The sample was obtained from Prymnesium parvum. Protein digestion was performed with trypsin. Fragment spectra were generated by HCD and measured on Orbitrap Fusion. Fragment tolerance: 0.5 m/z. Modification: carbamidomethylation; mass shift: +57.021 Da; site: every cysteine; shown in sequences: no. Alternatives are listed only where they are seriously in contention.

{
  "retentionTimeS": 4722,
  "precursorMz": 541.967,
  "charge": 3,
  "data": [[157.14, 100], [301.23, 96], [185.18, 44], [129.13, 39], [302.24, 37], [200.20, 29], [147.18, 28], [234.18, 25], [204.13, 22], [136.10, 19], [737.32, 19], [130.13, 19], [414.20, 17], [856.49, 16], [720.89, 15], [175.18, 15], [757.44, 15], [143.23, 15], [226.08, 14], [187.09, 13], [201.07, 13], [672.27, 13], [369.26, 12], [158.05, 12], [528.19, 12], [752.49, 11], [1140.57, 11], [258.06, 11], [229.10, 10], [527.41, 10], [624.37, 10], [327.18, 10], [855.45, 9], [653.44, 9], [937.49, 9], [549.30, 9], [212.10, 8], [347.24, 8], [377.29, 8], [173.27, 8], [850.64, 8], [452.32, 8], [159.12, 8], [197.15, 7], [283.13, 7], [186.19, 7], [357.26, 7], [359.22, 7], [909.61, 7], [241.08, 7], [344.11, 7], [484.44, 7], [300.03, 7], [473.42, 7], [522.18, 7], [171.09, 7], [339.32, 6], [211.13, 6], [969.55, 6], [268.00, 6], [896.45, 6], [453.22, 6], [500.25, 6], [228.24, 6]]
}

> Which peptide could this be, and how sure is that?
ALDDLKDTPQLLPGK [99%]

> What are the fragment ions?
y1 at 147.18, y2 at 204.13, y3 at 301.23, y4 at 414.20, y5 at 527.41, y7 at 752.49, y13^2 at 720.89, b2 at 185.18, b3 at 300.03, b5 at 528.19, b9 at 969.55, y1-H2O at 129.13, y2-NH3 at 187.09, b8-NH3 at 855.45, b12-H2O^2 at 653.44, a2 at 157.14, a5 at 500.25, b10^2 or y10^2 at 549.30